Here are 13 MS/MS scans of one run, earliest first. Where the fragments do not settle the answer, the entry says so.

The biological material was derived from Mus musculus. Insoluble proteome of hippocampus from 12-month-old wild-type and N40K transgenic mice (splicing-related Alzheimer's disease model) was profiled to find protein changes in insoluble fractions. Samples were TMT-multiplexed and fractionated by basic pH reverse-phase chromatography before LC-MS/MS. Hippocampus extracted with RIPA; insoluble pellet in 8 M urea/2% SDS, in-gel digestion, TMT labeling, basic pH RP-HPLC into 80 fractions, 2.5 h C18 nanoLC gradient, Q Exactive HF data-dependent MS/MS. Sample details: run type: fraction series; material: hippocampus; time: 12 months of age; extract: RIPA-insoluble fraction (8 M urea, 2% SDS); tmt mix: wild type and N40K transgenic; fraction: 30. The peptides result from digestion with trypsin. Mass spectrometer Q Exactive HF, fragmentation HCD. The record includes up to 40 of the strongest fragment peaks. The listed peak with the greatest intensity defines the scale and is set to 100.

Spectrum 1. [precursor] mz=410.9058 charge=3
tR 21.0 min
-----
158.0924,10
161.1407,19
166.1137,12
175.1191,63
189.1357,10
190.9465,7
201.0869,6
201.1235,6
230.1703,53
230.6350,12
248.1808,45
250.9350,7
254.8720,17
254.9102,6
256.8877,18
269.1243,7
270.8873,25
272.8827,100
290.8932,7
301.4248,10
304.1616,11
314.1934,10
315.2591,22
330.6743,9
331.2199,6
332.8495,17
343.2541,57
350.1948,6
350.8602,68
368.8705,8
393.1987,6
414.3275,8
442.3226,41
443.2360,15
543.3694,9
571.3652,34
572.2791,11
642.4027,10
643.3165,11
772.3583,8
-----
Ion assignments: 158.0924 y1-NH3, 166.1137 y2++, 175.1191 y1, 201.0869 internal EA, 230.1703 whole tag, 230.6350 y3++, 314.1934 y2-NH3, 315.2591 a1, 330.6743 y5++, 331.2199 y2, 343.2541 b1, 414.3275 a2, 442.3226 b2, 443.2360 y3-NH3, 543.3694 a3, 571.3652 b3, 572.2791 y4-NH3, 642.4027 b4, 643.3165 y5-NH3, 772.3583 y6-NH3
Sequence: (tmt)-LVEAEERR, almost certain
Molecular formula: C49[13C]4H92N15[15N]O17; Explained intensity: 50%; Protein match: Citron Rho-interacting kinase (Cit, P49025); Residues the ladder does not order: none

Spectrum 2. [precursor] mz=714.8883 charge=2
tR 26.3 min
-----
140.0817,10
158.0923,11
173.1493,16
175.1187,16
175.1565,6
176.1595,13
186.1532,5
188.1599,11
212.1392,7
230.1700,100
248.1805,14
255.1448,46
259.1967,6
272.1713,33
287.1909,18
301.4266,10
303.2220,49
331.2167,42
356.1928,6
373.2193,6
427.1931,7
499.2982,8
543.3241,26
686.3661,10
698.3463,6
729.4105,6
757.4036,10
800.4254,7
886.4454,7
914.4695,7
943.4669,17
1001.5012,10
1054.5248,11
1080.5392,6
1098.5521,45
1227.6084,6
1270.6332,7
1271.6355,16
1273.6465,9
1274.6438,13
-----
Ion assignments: 158.0923 y1-NH3, 175.1187 y1, 230.1700 whole tag, 255.1448 y2-NH3, 272.1713 y2, 303.2220 a1, 331.2167 b1, 356.1928 y3-NH3, 373.2193 y3, 427.1931 internal PSNGA, 543.3241 y5, 686.3661 b5, 729.4105 a6, 757.4036 b6, 800.4254 y8, 886.4454 b7, 914.4695 y9, 943.4669 b8, 1001.5012 y10, 1080.5392 y11-H2O, 1098.5521 y11
Sequence: (tmt)-TPSNGAEGLTPR, almost certain
Molecular formula: C57[13C]4H102N17[15N]O21; Explained intensity: 71%; Residues the ladder does not order: none

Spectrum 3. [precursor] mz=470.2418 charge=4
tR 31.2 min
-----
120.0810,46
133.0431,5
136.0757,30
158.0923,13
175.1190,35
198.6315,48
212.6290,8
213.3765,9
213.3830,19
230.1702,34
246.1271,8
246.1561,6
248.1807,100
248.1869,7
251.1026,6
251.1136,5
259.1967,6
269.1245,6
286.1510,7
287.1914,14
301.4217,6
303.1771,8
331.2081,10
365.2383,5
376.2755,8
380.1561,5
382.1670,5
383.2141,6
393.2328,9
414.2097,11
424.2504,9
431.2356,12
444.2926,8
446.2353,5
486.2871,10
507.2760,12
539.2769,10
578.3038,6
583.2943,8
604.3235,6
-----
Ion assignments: 120.0810 F immonium, 136.0757 Y immonium, 158.0923 y1-NH3, 175.1190 y1, 212.6290 b2++, 230.1702 whole tag, 259.1967 a1, 286.1510 y2-NH3, 287.1914 b1, 303.1771 y2, 414.2097 y3-NH3, 424.2504 b2, 431.2356 y3, 446.2353 y7++, 539.2769 b3, 578.3038 y4
Sequence: (tmt)-GHDYERLEAFQQR, almost certain
Molecular formula: C79[13C]4H125N24[15N]O25; Explained intensity: 44%; Residues the ladder does not order: Y4-R6, L7-A9

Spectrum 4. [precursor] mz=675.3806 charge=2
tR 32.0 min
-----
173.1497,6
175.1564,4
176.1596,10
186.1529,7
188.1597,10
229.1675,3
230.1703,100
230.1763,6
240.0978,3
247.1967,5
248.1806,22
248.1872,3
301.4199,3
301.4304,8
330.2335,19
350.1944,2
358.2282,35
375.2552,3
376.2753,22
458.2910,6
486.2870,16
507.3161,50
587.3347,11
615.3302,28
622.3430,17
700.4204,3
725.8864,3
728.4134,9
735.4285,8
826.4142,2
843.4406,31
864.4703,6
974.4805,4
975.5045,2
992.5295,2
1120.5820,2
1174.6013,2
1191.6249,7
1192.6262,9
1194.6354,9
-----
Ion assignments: 230.1703 whole tag, 330.2335 a1, 358.2282 b1, 376.2753 y1, 458.2910 a2, 486.2870 b2, 507.3161 y2, 587.3347 a3, 615.3302 b3, 622.3430 y3, 700.4204 a4, 728.4134 b4, 735.4285 y4, 826.4142 b5-NH3, 843.4406 b5, 864.4703 y5, 974.4805 b6, 975.5045 y6-NH3, 992.5295 y6
Sequence: (tmt)-QQEIDMK(tmt), almost certain
Molecular formula: C52[13C]8H102N12[15N]2O18S; Explained intensity: 74%; Protein match: Unconventional myosin-VI (Myo6, Q64331); Residues the ladder does not order: none

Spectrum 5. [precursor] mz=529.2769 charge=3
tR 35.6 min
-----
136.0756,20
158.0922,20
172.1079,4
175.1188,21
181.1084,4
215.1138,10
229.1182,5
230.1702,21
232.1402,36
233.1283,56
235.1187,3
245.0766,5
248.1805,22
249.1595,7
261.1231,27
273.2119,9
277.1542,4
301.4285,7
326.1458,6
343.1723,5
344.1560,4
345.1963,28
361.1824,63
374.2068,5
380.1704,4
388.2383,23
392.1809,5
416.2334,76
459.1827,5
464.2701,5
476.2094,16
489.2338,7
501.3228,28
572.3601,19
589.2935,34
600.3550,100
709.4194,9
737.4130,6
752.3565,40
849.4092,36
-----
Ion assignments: 136.0756 Y immonium, 158.0922 y1-NH3, 175.1188 y1, 215.1138 y2-NH3, 229.1182 internal LD, 230.1702 whole tag, 232.1402 y2, 233.1283 internal PY-CO, 235.1187 internal HP, 245.0766 internal DE, 249.1595 internal YL-CO, 261.1231 internal PY, 277.1542 internal YL, 343.1723 y3-H2O, 344.1560 y3-NH3, 345.1963 b1, 361.1824 y3, 374.2068 internal PYL, 388.2383 a2, 392.1809 internal YLD, 416.2334 b2, 459.1827 y4-NH3, 476.2094 y4, 489.2338 internal PYLD, 501.3228 a3, 572.3601 a4, 589.2935 y5, 600.3550 b4, 709.4194 a5, 737.4130 b5, 752.3565 y6, 849.4092 y7
Sequence: (tmt)-DALAHPYLDEGR, almost certain
Molecular formula: C67[13C]4H109N18[15N]O22; Explained intensity: 92%; Protein match: Serine/threonine-protein kinase NLK (Nlk, O54949); Residues the ladder does not order: L3-A4

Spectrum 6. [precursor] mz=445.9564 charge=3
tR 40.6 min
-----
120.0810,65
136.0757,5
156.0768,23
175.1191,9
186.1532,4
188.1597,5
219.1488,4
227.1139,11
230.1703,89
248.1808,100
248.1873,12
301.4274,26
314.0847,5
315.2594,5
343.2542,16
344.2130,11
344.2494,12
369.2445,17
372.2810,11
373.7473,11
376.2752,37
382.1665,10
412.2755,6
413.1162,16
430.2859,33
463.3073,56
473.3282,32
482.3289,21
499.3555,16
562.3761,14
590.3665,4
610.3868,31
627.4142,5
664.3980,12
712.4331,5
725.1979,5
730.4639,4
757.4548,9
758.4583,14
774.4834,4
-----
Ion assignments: 120.0810 F immonium, 230.1703 whole tag, 376.2752 y1, 463.3073 y2, 482.3289 b2-NH3, 499.3555 b2, 562.3761 y3, 610.3868 b3-NH3, 627.4142 b3, 757.4548 b4-NH3, 774.4834 b4
Sequence: (tmt)-RLQFVSK(tmt), almost certain
Molecular formula: C56[13C]8H108N14[15N]2O14; Explained intensity: 45%; Protein match: Signal-induced proliferation-associated 1-like protein 1 (Sipa1l1, Q8C0T5); Residues the ladder does not order: R1-L2

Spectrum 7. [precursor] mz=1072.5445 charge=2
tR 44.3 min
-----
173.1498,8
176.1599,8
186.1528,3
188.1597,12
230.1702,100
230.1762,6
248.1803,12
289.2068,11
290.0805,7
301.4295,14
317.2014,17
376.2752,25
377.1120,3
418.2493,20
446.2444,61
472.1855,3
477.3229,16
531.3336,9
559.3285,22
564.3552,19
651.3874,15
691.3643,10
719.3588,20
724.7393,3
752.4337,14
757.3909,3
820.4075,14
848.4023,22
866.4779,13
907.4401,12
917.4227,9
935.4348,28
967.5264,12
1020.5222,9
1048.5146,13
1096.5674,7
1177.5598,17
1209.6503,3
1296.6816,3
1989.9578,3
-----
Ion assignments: 230.1702 whole tag, 289.2068 a1, 290.0805 internal C(cam)E, 317.2014 b1, 376.2752 y1, 377.1120 internal C(cam)ES, 418.2493 a2, 446.2444 b2, 477.3229 y2, 531.3336 a3, 559.3285 b3, 564.3552 y3, 651.3874 y4, 691.3643 a4, 719.3588 b4, 752.4337 y5, 820.4075 a5, 848.4023 b5, 866.4779 y6, 907.4401 a6, 917.4227 b6-H2O, 935.4348 b6, 967.5264 y7, 1020.5222 a7, 1048.5146 b7, 1096.5674 y8, 1177.5598 b8, 1209.6503 y9, 1296.6816 y10
Sequence: (tmt)-SELC(cam)ESLETNTSSTK(tmt), almost certain
Molecular formula: C82[13C]8H152N20[15N]2O35S; Explained intensity: 88%; Protein match: Metabotropic glutamate receptor 8 (Grm8, P47743); Residues the ladder does not order: none

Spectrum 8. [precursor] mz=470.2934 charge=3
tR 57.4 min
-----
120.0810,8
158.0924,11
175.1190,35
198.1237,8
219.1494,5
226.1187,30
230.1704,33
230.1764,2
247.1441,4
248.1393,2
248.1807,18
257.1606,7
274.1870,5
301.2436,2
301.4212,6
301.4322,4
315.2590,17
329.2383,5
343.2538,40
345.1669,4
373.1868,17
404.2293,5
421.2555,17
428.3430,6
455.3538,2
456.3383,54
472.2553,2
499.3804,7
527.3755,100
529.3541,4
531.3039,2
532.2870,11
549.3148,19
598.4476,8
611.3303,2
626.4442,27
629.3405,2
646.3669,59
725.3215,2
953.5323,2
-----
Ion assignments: 120.0810 F immonium, 158.0924 y1-NH3, 175.1190 y1, 198.1237 internal PQ-CO, 219.1494 internal FV-CO, 226.1187 internal PQ, 230.1704 whole tag, 247.1441 internal FV, 257.1606 y2-NH3, 274.1870 y2, 315.2590 a1, 343.2538 b1, 373.1868 internal PQF, 404.2293 y3-NH3, 421.2555 y3, 428.3430 a2, 456.3383 b2, 472.2553 internal PQFV, 499.3804 a3, 527.3755 b3, 531.3039 y4-H2O, 532.2870 y4-NH3, 549.3148 y4, 598.4476 a4, 626.4442 b4, 629.3405 y5-NH3, 646.3669 y5, 953.5323 y8
Sequence: (tmt)-IIAVHPQFVR, almost certain
Molecular formula: C64[13C]4H110N17[15N]O14; Explained intensity: 91%; Protein match: Vacuolar protein sorting-associated protein 41 homolog (Vps41, Q5KU39); Residues the ladder does not order: none

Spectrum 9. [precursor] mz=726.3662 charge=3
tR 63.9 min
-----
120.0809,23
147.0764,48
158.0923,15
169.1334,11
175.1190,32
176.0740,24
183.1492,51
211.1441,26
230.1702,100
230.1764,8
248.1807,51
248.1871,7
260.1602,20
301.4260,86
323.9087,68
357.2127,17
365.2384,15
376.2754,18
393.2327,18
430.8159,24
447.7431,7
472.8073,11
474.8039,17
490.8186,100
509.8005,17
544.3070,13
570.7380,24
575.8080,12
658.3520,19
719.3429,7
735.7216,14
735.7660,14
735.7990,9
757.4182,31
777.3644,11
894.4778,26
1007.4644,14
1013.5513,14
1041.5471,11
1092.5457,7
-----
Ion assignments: 120.0809 F immonium, 147.0764 y1, 230.1702 whole tag, 260.1602 y2, 357.2127 y3, 447.7431 b5++, 544.3070 b2, 658.3520 b3, 757.4182 b4, 777.3644 b11++, 894.4778 b5, 1013.5513 a6, 1041.5471 b6
Sequence: (tmt)-WQNVHFHC(cam)SGAPVAPLQ, almost certain
Molecular formula: C96[13C]4H146N27[15N]O25S; Explained intensity: 33%; Protein match: Calcium/calmodulin-dependent protein kinase type II subunit beta (Camk2b, P28652); Residues the ladder does not order: W1-Q2, H7-A11, P12-A14

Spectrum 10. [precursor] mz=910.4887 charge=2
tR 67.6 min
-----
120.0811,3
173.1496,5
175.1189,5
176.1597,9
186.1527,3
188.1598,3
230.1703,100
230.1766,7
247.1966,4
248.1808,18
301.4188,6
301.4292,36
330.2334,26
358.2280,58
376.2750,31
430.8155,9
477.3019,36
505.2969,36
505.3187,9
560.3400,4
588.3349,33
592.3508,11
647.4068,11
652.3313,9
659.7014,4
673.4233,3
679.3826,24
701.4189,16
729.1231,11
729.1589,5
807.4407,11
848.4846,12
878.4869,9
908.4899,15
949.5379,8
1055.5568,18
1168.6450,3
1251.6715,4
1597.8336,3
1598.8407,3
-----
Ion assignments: 120.0811 F immonium, 230.1703 whole tag, 330.2334 a1, 358.2280 b1, 376.2750 y1, 477.3019 a2, 505.2969 b2, 505.3187 y2, 588.3349 b3-CH4SO, 592.3508 y3, 652.3313 b3, 679.3826 y4, 701.4189 b4-CH4SO, 807.4407 y5, 848.4846 b5-CH4SO, 878.4869 precursor-CH4SO++, 908.4899 y6, 949.5379 b6-CH4SO, 1055.5568 y7, 1168.6450 y8, 1251.6715 y9-CH4SO
Sequence: (tmt)-QFM(ox)IFTQSSEK(tmt), almost certain
Molecular formula: C76[13C]8H132N16[15N]2O24S; Explained intensity: 76%; Residues the ladder does not order: none

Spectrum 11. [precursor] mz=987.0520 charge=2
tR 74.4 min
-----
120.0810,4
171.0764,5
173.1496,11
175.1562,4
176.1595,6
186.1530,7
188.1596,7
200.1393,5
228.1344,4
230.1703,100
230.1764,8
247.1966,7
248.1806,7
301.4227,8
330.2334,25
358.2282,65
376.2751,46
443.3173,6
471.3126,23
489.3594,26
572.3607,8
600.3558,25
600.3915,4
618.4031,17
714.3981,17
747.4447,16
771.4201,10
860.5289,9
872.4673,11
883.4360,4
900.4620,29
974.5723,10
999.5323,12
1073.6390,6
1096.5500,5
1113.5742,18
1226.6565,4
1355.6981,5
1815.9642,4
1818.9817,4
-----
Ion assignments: 200.1393 internal NI-CO, 228.1344 internal NI, 230.1703 whole tag, 330.2334 a1, 358.2282 b1, 376.2751 y1, 443.3173 a2, 471.3126 b2, 489.3594 y2, 572.3607 a3, 600.3558 b3, 600.3915 y3-H2O, 618.4031 y3, 714.3981 b4, 747.4447 y4, 771.4201 b5, 860.5289 y5, 872.4673 a6, 883.4360 b6-NH3, 900.4620 b6, 974.5723 y6, 999.5323 b7, 1073.6390 y7, 1096.5500 b8-NH3, 1113.5742 b8, 1226.6565 b9, 1355.6981 b10
Sequence: (tmt)-QLENGEVNIEELK(tmt), almost certain
Molecular formula: C80[13C]8H147N19[15N]2O29; Explained intensity: 86%; Protein match: Dual specificity calcium/calmodulin-dependent 3',5'-cyclic nucleotide phosphodiesterase 1B (Pde1b, Q01065); Residues the ladder does not order: none

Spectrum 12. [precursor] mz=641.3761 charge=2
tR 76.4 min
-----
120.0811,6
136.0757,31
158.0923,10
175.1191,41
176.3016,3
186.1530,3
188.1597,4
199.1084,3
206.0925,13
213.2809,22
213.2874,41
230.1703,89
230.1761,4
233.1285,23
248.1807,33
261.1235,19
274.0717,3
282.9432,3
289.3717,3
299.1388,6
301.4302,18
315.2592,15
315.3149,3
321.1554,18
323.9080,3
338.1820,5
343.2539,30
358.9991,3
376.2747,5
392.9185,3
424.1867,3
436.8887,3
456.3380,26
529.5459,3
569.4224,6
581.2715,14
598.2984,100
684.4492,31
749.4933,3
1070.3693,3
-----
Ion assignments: 136.0757 Y immonium, 158.0923 y1-NH3, 175.1191 y1, 230.1703 whole tag, 233.1285 internal PY-CO, 261.1235 internal PY, 315.2592 a1, 321.1554 y2-NH3, 338.1820 y2, 343.2539 b1, 424.1867 internal PYY, 456.3380 b2, 569.4224 b3, 581.2715 y4-NH3, 598.2984 y4, 684.4492 b4
Sequence: (tmt)-LLLDPYYR, about even or (tmt)-ILLDPYYR, about even
I/L variants: identical fragment masses.

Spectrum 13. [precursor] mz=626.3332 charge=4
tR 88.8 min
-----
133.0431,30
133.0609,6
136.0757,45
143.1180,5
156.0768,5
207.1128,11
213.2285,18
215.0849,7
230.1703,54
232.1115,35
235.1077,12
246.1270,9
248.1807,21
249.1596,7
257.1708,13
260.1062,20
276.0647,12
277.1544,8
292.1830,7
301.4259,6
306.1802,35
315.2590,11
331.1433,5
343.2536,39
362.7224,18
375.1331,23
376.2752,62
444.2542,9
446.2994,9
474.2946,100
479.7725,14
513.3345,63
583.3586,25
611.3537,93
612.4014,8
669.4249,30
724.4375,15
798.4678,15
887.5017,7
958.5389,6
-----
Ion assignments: 133.0431 C(cam) immonium, 136.0757 Y immonium, 207.1128 internal YA-CO, 230.1703 whole tag, 232.1115 internal VC(cam)-CO, 235.1077 internal YA, 249.1596 internal LY-CO, 257.1708 y2++, 260.1062 internal VC(cam), 276.0647 internal DC(cam), 277.1544 internal LY, 306.1802 b3++, 315.2590 a1, 331.1433 internal AVC(cam), 343.2536 b1, 362.7224 b4++, 375.1331 internal C(cam)VD, 376.2752 y1, 444.2542 b5++, 446.2994 a2, 474.2946 b2, 479.7725 b6++, 513.3345 y2, 583.3586 a3, 611.3537 b3, 612.4014 y3, 669.4249 y4, 724.4375 b4, 798.4678 y5, 887.5017 b5, 958.5389 b6
Sequence: (tmt)-LMHLYAVC(cam)VDC(cam)LEGVHK(tmt), almost certain
Molecular formula: C105[13C]8H182N26[15N]2O29S3; Explained intensity: 91%; Protein match: Hdc homolog, cell cycle regulator (Heca, Q3V1N5); Residues the ladder does not order: V7-L12